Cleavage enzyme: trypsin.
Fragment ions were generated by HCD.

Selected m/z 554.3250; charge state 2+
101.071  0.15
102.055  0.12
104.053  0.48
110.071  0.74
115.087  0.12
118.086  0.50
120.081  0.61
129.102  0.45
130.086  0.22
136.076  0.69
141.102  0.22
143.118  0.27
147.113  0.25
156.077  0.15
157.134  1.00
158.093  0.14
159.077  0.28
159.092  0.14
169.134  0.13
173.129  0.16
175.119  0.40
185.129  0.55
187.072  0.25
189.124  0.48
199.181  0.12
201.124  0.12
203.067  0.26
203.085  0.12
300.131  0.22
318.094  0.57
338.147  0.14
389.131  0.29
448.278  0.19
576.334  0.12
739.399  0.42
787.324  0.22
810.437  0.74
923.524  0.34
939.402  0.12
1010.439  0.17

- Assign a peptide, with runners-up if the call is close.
  1) ALIAYQSTLK (99%)

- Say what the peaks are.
  147.113 y1 +K, 448.278 y4 +STL, 576.334 y5 +Q, 739.399 y6 +Y, 810.437 y7 +A, 923.524 y8 +I, 185.129 b2 +AL, 129.102 y1-H2O, 130.086 y1-NH3, 157.134 a2, 101.071 immonium Q, 136.076 immonium Y

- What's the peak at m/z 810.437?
  The peak at m/z 810.437 is the ion y7, which here means the last 7 residues (AYQSTLK), charge 1+.

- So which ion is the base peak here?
  m/z: 157.134 | Ion: a2 | Description: the first 2 residues (AL), charge 1+, minus CO

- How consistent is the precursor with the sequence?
  Calculated m/z: 554.3241; error: +1.7 ppm.

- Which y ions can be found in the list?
  y1, y4, y5, y6, y7 and y8.